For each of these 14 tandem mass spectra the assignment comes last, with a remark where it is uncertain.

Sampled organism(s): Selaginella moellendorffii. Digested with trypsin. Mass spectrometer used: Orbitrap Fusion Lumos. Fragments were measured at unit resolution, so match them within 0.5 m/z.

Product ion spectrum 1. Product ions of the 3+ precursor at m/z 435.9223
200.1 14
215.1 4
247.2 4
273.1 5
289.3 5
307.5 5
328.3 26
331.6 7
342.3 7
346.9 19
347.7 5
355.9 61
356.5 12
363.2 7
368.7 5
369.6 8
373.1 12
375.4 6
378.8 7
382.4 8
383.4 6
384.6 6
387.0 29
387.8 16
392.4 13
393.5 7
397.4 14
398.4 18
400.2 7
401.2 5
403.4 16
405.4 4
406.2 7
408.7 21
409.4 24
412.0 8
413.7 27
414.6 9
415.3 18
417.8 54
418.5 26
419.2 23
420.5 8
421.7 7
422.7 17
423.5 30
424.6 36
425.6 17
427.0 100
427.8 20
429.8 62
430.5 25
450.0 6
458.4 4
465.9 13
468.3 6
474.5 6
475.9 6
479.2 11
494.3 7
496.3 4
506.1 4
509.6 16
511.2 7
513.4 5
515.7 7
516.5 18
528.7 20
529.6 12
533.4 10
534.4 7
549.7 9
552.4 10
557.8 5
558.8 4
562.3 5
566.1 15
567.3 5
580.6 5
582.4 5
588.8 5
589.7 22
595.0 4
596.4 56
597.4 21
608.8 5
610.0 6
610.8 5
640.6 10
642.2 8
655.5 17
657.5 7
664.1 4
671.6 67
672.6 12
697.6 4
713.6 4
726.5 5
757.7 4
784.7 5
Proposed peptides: none found

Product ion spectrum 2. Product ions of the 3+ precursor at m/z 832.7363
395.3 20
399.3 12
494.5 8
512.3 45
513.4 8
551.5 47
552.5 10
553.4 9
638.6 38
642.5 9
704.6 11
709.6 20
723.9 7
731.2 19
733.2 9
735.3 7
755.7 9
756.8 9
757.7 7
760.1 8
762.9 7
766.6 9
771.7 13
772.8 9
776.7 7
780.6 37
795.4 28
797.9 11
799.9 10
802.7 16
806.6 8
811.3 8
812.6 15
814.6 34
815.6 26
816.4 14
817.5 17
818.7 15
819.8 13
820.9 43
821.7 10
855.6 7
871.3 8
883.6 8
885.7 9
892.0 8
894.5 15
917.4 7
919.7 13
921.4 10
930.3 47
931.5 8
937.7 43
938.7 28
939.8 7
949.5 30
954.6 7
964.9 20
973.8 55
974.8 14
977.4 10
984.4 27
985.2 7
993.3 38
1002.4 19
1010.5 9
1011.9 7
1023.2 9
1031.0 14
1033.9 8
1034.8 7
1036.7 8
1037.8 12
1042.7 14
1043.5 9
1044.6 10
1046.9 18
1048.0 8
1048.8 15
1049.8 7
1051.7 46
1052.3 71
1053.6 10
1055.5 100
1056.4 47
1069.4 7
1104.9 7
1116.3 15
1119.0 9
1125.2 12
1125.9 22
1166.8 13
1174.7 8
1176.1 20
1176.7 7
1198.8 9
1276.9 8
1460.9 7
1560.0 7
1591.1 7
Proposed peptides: no confident match

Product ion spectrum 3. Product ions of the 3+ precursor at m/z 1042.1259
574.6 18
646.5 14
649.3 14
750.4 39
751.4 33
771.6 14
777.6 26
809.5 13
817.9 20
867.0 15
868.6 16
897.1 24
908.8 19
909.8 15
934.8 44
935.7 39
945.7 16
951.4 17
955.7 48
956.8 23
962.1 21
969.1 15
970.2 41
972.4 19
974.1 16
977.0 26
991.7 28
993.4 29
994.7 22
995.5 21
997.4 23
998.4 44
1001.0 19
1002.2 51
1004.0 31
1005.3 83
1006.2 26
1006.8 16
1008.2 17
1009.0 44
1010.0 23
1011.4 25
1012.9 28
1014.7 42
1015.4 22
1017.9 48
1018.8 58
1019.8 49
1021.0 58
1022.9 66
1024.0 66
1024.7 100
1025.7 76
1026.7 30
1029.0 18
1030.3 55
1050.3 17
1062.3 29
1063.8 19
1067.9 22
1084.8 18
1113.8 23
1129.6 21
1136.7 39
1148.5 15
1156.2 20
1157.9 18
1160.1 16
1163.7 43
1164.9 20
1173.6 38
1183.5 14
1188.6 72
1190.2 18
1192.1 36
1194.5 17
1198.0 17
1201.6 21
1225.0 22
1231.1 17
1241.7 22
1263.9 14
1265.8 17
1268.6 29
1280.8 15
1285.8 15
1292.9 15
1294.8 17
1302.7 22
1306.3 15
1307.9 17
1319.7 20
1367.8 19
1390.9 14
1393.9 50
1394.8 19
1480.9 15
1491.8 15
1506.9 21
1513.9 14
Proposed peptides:
1. TGVTNTPADSNDESTNQTQTAQLTEDEEK (confidence 0.90)
Precursor error: -1.3 ppm
Bonds covered: 10 of 28
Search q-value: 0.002
Peak assignments: y5 649.3, y6 750.4, y14++ 817.9, b17++ 867.0, y15++ 868.6, y8 991.7, y10 1163.7, y10 13C 1164.9, b12 1173.6, y21++ 1192.1, b13 1302.7

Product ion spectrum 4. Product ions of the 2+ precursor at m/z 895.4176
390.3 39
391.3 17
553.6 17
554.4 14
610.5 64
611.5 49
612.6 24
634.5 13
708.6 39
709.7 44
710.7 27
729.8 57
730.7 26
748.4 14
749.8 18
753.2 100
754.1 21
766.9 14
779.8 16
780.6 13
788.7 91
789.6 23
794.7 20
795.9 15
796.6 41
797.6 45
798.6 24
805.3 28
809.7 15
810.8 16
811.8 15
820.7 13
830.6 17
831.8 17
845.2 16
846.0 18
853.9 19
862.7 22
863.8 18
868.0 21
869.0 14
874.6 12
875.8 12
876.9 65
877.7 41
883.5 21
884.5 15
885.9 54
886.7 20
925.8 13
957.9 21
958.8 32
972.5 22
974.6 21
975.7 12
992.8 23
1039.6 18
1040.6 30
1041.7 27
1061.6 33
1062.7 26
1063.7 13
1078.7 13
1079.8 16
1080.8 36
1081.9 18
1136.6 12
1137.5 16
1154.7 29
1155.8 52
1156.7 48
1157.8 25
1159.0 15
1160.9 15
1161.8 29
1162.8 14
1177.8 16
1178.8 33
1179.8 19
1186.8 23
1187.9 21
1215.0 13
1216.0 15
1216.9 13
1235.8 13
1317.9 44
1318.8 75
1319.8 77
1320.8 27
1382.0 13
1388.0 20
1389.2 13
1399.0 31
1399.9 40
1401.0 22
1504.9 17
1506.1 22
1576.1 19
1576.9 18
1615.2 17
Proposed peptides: unassigned

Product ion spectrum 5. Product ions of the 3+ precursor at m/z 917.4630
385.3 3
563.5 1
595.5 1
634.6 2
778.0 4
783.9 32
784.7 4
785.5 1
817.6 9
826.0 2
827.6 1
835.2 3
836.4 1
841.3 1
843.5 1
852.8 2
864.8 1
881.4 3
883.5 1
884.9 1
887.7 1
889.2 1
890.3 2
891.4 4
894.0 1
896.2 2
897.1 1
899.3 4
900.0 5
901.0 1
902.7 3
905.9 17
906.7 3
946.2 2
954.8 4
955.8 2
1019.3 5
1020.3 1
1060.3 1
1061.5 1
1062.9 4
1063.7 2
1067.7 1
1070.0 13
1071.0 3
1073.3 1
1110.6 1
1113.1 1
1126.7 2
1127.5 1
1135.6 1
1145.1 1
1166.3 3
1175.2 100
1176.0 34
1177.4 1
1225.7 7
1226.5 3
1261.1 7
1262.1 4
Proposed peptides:
1. ETATPLTEQEALEIVKDTFASATER (confidence 0.90)
Precursor error: +0.5 ppm
Bonds covered: 5 of 24
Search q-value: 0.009
Peak assignments: y21+++ 783.9, y17++ 954.8, y18++ 1019.3, y19++ 1070.0, y23++ 1261.1

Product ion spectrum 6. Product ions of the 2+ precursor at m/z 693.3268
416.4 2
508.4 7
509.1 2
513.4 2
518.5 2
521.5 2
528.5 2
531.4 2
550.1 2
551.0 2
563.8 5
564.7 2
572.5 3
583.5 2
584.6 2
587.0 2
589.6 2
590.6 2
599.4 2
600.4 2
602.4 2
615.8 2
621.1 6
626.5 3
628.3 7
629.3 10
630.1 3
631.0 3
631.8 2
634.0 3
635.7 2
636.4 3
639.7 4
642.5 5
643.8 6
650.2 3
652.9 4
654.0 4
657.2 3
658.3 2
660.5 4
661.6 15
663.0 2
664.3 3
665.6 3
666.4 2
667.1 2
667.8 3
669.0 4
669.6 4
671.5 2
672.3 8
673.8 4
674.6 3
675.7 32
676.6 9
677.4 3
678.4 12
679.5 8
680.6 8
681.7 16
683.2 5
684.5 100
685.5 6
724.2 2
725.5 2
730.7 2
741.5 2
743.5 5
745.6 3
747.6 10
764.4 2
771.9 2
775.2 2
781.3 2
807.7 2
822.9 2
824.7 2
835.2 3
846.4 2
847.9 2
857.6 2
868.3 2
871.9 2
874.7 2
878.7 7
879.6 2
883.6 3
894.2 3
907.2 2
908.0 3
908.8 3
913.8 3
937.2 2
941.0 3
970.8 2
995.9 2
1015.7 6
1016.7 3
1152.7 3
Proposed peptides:
1. ELQHMSEDQIR (confidence 0.80)
2. something else (confidence 0.20)
Peak assignments: b4 508.4, y10++ 629.3, y5-H2O 642.5, y5 660.5, precursor-H2O++ 684.5, y6 747.6, y7 878.7, y7 13C 879.6, y8 1015.7, y8 13C 1016.7

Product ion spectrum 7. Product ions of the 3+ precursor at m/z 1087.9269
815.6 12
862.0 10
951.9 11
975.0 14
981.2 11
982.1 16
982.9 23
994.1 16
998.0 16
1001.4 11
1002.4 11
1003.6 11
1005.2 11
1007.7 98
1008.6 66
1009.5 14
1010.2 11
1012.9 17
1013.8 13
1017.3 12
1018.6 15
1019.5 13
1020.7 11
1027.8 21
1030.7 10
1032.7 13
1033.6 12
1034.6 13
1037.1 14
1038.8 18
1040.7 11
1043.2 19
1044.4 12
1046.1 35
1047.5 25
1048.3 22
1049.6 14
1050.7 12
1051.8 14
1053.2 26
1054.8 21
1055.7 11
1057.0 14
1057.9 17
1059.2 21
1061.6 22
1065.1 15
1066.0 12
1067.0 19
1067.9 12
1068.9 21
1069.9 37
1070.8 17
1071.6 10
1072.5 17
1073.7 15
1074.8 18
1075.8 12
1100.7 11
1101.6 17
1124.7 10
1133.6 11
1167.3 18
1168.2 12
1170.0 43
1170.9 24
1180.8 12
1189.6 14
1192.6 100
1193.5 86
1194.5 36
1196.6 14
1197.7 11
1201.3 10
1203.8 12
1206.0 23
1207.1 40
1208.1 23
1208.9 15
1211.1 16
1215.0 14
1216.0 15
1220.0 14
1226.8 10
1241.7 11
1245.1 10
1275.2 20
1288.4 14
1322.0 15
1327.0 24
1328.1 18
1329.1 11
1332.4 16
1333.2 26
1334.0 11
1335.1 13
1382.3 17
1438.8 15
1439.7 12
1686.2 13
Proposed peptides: unassigned

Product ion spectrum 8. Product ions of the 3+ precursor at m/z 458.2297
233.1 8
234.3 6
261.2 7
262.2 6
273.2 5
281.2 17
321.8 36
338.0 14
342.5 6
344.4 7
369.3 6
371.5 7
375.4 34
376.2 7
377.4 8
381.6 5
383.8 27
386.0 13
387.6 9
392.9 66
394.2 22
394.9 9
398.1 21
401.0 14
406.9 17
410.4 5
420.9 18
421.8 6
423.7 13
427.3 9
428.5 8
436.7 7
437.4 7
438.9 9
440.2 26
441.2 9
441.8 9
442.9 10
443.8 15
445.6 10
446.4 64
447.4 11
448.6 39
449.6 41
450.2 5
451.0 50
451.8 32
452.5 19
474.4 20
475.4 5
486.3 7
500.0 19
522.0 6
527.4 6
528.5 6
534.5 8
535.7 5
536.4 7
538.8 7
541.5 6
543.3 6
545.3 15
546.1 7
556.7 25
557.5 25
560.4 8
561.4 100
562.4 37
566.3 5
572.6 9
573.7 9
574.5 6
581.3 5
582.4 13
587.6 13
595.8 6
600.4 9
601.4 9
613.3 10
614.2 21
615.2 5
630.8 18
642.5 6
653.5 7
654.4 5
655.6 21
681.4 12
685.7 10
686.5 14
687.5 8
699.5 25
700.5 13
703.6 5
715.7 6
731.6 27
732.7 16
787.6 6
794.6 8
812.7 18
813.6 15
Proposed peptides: none found

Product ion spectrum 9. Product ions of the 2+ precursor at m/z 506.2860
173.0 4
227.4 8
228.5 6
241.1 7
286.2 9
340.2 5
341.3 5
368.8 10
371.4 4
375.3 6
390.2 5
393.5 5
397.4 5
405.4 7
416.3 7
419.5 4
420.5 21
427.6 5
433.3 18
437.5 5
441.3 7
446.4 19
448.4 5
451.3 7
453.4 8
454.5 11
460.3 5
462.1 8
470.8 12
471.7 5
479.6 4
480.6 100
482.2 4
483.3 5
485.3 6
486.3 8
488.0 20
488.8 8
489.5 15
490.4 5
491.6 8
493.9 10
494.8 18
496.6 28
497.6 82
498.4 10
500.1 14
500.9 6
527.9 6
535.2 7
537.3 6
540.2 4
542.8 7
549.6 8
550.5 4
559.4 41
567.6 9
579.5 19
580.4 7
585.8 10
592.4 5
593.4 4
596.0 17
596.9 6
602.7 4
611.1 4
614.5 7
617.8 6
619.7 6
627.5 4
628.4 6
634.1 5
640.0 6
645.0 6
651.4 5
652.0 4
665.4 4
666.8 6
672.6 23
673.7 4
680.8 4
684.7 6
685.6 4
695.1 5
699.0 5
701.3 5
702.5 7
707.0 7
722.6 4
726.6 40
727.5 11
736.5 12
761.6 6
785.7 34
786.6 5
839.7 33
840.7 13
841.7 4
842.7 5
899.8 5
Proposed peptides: none found

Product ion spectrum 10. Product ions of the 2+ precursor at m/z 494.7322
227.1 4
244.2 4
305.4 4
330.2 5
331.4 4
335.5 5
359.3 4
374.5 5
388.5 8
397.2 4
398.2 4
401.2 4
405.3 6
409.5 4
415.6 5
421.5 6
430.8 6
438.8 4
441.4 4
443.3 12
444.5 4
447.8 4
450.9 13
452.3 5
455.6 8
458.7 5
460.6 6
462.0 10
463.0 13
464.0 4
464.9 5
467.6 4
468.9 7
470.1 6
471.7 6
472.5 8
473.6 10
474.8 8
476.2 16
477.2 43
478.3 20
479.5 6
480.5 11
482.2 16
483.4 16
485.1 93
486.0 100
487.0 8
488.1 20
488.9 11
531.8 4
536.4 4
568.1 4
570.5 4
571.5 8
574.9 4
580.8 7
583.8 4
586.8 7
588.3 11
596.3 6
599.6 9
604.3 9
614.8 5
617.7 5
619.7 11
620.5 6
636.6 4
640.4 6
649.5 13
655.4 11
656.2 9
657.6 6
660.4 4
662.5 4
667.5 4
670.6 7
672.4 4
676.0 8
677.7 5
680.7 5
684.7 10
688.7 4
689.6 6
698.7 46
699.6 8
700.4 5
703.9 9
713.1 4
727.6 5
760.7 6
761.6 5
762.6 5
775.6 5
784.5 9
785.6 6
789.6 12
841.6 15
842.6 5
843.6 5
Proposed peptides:
1. FGGQM(+15.99)FSAK (confidence 0.65)
2. something else (confidence 0.35)
Peak assignments: b3-H2O 244.2, y3 305.4, precursor-H2O++ 486.0, y5 599.6, y7 784.5, y7 13C 785.6, y8 841.6

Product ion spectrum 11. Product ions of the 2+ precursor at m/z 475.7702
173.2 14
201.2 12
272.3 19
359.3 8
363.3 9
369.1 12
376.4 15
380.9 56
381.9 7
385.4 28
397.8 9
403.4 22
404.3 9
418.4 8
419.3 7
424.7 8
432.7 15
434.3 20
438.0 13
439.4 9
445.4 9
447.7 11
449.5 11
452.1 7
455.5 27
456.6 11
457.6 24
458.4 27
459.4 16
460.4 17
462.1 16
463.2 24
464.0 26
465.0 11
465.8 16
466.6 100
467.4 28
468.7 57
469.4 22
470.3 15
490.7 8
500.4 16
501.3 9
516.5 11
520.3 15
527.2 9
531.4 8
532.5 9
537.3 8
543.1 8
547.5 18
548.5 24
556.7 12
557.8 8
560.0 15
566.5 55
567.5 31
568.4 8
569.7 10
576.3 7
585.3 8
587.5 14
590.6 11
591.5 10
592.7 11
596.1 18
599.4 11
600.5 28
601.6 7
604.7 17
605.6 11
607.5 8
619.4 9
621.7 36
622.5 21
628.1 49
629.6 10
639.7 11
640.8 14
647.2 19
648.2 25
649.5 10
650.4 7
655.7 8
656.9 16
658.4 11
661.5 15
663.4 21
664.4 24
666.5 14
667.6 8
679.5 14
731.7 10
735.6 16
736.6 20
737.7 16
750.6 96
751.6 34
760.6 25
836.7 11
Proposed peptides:
1. SIALYLDR (confidence 0.70)
2. something else (confidence 0.30)
Peak assignments: a2 173.2, b3 272.3, b4 385.4, y3 403.4, precursor-H2O++ 466.6, b5-NH3 531.4, y4 566.5, b6 661.5, y5 679.5, y6 750.6, y6 13C 751.6

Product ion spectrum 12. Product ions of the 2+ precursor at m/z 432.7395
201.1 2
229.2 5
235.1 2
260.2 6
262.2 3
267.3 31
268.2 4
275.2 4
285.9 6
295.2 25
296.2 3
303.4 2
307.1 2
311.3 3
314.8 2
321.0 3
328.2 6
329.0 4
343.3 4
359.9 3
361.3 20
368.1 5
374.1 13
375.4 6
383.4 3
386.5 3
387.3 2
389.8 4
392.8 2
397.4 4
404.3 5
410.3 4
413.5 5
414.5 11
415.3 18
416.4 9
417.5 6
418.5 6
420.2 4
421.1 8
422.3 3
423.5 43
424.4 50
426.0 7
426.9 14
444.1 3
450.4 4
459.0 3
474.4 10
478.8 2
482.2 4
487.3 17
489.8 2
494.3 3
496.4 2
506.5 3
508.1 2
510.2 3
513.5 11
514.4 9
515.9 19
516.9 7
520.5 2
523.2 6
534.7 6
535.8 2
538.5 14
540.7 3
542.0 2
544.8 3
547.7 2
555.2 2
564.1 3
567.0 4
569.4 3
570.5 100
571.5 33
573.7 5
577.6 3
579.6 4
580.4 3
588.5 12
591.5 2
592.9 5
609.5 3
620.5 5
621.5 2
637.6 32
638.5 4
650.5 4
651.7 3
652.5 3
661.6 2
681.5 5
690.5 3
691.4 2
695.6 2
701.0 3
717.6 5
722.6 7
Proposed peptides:
1. FFGPQLR (confidence 0.65)
2. something else (confidence 0.35)
Peak assignments: a2 267.3, b2 295.2, precursor-H2O++ 423.5, y4 513.5, y5 570.5, y5 13C 571.5, b6 690.5

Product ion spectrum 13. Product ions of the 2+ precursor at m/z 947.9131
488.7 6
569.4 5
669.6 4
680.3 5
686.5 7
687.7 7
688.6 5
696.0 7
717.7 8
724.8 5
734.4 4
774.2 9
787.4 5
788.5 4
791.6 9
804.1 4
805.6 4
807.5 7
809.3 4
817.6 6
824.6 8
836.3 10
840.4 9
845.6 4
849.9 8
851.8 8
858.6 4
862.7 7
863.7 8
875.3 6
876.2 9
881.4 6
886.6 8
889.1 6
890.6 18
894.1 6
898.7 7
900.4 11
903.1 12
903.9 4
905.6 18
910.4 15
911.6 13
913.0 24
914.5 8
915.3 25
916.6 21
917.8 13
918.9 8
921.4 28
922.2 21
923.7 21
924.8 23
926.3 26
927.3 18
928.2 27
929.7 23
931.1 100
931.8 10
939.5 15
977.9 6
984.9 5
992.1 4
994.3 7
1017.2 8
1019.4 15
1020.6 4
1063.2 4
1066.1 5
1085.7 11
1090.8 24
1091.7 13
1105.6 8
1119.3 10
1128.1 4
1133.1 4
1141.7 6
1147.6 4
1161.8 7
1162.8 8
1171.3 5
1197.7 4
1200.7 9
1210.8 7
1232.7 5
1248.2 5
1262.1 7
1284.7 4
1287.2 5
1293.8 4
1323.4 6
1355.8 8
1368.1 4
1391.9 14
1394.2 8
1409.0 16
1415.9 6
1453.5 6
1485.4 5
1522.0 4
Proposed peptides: none found

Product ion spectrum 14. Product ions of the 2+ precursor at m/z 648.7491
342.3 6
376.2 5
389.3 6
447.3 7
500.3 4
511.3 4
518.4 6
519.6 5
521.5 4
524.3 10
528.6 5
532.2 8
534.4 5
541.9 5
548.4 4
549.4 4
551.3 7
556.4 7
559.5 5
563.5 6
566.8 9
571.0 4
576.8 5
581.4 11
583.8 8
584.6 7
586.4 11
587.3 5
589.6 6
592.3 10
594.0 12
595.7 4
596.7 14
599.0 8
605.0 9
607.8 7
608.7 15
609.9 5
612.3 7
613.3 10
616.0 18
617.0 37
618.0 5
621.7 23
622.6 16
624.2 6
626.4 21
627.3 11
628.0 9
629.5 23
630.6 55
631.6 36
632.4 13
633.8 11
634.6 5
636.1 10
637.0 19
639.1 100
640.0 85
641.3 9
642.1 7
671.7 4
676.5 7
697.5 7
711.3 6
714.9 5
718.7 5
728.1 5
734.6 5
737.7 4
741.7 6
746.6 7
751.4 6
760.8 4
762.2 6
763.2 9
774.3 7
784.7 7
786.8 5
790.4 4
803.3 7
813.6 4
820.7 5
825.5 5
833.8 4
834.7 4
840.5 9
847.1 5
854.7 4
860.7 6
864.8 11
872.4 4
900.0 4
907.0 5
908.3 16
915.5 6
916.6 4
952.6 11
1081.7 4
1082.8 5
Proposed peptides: unassigned